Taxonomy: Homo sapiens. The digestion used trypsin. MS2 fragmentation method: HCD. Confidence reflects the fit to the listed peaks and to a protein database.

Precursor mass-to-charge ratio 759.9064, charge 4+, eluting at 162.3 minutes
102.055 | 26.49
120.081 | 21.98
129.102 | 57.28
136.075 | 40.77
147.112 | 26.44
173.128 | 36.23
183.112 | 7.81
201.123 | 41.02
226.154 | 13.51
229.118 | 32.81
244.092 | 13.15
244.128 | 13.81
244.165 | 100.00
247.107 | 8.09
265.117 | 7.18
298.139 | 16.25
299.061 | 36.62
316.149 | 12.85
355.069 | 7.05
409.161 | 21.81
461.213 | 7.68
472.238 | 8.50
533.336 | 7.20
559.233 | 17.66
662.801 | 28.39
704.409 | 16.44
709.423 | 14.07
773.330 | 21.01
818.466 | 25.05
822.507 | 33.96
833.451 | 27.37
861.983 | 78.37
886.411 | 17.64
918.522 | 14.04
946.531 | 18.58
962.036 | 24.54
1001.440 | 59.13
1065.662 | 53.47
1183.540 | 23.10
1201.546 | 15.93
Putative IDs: {"DKLDGN[Deamidated]ELDLSLSDLNEVPVKELAALPK": 0.90}
Molecular formula: C133H222N32O48 | Precursor mass error: +1.7 ppm | Cleavages seen: 13 of 27 | Protein match: Leucine-rich repeat-containing protein 59 (LRRC59, Q96AG4) | Neutral mass: 3035.596 Da | Order not shown by the fragments: D1-K2, L3-D4, G5-E7, D14-L15, N16-V18, P19-L26
Matched peaks: 244.165 y2 | 861.983 y16++ | 1001.440 b9 | 129.102 y1-H2O | 1065.662 y10 | 201.123 LS internal | 173.128 LS-CO internal | 229.118 LD internal | 102.055 E immonium | 147.112 y1 | 818.466 y15++ | 962.036 y18++ | 1183.540 b11-H2O | 773.330 b7 | 886.411 b8 | 704.409 y13++ | 298.139 DLS-H2O internal | 1201.546 b11 | 918.522 y17++ | 244.128 b2 | 226.154 y2-H2O | 244.092 NE internal | 316.149 DLS internal | 472.238 b4 | 183.112 LS-H2O internal | 533.336 y10++